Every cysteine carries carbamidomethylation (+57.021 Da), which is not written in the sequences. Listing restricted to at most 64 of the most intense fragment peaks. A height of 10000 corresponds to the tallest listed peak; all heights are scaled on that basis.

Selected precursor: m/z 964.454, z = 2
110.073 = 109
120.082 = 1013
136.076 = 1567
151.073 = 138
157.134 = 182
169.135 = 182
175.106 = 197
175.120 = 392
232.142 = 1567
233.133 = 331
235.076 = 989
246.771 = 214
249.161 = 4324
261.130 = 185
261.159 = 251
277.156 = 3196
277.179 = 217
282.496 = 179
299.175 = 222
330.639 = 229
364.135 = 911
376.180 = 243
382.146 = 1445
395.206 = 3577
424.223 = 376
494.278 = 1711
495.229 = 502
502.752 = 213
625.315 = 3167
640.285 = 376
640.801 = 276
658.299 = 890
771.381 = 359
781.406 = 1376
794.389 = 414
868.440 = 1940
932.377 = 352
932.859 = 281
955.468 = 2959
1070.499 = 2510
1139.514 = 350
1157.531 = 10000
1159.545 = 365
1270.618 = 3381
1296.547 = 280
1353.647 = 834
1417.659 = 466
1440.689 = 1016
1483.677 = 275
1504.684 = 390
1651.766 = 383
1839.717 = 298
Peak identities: 120.08 is imm F; 136.08 is imm Y; 175.12 is y1; 232.14 is y2; 233.13 is internal M(+15.99)I-CO; 235.08 is internal SM(+15.99); 249.16 is a2; 261.13 is internal M(+15.99)I; 277.16 is b2; 364.14 is internal FSM(+15.99)-H2O; 382.15 is internal FSM(+15.99); 395.21 is y3; 424.22 is b3; 494.28 is y4; 495.23 is internal IFSM(+15.99); 625.32 is y5; 640.29 is b5-H2O; 658.30 is b5; 771.38 is b6; 781.41 is y7; 868.44 is y8; 955.47 is y9; 1070.50 is y10; 1139.51 is y11-H2O; 1157.53 is y11; 1270.62 is y12; 1353.65 is y13-CH4SO; 1417.66 is y13; 1440.69 is y14-CH4SO; 1504.68 is y14; 1651.77 is y15
Top candidate: YIFSM(+15.99)ISDSSGVMVYGR
ID confidence: 99%
Not ruled out: n/a
Matched intensity: 91% | Backbone bonds with an ion: 14 of 16 | Taxon: Homo sapiens | Observed mass: 1926.893 Da | Order not fixed by the main ion series: Y1-I2, G11-V12

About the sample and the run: Species: Homo sapiens. Enzymatic digestion was performed using trypsin. Fragmentation = HCD.